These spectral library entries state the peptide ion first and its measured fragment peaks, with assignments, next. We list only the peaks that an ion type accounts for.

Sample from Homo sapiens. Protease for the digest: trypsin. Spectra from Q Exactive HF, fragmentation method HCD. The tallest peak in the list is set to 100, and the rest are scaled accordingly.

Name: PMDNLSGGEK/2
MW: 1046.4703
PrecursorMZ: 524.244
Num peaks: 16
129.103 49 y1-H2O
130.086 36 y1-NH3
147.113 56 y1
201.105 100 a2
202.082 17 int SGG
229.101 31 b2
344.128 23 b3
372.190 16 y4-H2O
390.198 40 y4
458.167 12 b4
477.231 48 y5
571.255 14 b5
590.316 14 y6
704.360 28 y7
819.381 91 y8
950.422 72 y9
Reliability: almost certain, 99%

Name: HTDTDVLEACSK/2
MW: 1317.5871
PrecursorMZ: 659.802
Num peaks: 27
110.072 100 H immonium
129.103 18 y1-H2O
130.087 10 y1-NH3
147.113 14 y1
211.119 7 a2
216.135 7 y2-H2O
234.144 19 y2
239.113 25 b2
337.155 13 y3
354.144 5 b3
390.179 6 y4-H2O
408.191 17 y4
456.208 4 b8^2
537.233 11 y5
570.217 6 b5
641.289 4 a6
650.315 8 y6
650.792 31 parent-H2O^2
669.280 12 b6
749.388 5 y7
764.359 5 b7-H2O
782.366 9 b7
893.401 7 b8-H2O
911.405 9 b8
965.448 6 y9
1080.487 13 y10
1181.531 16 y11
Reliability: almost certain, 99%

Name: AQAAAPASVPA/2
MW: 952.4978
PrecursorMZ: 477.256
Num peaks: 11
169.097 5 y2-H2O
183.076 4 b2-NH3
187.108 100 y2
200.103 9 b2
240.132 3 int AAP
254.114 3 b3-NH3
271.140 7 b3
325.150 3 b4-NH3
342.176 6 b4
413.211 6 b5
510.266 6 b6
Reliability: almost certain, 99%

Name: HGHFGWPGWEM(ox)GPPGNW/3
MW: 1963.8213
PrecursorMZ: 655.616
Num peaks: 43
110.072 9 H immonium
120.081 4 F immonium
127.087 7 int PG-CO
155.082 11 int PG
159.092 100 W immonium
187.086 5 y1-H2O
195.088 7 b2
205.097 18 y1
216.114 2 int GW-CO
244.108 3 int GW
252.133 4 int GPP
269.124 8 int PGN
302.114 8 y2-NH3
314.134 7 b3-H2O
319.141 5 y2
332.146 2 b3
341.162 5 int GWP
342.154 2 int GHF
361.662 5 b6^2
366.177 12 int PPGN
410.184 2 b7^2
456.188 4 y4-NH3
470.200 4 int PGWE
473.213 7 y4
479.215 4 b4
536.237 9 b5
553.242 6 y5-NH3
570.266 8 y5
596.257 5 b10^2
610.262 4 y6-NH3
617.238 4 int PGWEM(ox)
674.260 4 int PGWEM(ox)G
689.292 3 b12-H2O^2
698.285 7 b12^2
704.300 3 b6-H2O
722.315 43 b6
819.366 2 b7
876.391 7 b8
1034.473 2 a9
1035.475 2 a9 13C
1062.455 6 b9
1191.528 4 b10
1395.567 3 b12
Reliability: almost certain, 99%